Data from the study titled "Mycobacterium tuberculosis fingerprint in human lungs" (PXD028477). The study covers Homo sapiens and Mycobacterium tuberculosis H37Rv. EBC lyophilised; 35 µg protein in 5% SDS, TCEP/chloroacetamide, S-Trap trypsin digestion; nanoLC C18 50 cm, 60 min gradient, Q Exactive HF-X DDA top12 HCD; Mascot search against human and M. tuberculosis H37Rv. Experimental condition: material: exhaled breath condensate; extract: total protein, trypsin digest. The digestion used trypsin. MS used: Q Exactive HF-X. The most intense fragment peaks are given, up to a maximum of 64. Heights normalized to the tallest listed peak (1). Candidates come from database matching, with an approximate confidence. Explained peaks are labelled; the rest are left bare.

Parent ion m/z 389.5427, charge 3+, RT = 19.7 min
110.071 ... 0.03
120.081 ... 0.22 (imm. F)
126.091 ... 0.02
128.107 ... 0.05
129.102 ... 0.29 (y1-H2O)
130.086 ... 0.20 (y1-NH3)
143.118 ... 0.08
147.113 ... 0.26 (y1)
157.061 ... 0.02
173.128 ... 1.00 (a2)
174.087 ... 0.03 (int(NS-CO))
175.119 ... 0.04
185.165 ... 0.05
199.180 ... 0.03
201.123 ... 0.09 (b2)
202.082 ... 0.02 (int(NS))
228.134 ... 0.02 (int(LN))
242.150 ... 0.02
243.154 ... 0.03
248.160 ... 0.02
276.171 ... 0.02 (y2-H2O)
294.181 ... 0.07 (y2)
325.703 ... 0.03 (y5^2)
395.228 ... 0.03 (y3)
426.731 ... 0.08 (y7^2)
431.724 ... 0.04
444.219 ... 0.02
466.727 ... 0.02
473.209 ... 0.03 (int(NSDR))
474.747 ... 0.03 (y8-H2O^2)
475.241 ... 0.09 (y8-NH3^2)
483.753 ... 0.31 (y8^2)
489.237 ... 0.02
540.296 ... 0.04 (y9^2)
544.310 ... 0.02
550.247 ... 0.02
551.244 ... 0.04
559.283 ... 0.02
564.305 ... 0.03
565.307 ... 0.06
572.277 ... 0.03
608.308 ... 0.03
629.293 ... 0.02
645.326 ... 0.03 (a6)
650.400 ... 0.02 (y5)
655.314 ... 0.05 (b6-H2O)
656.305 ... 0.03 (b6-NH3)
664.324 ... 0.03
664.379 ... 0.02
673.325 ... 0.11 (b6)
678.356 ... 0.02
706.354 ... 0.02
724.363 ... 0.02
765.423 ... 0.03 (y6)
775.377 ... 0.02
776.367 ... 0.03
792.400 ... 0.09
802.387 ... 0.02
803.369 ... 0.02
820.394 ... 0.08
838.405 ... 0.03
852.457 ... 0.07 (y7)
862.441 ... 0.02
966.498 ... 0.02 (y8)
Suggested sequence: SLNSDRVTFK [99%]
Modifications: none
Formula: C50H83N15O17
Mass error: -2.5 ppm
Protein's organism: Bos taurus
Measured neutral mass: 1165.606 Da
Order not shown by the fragments: none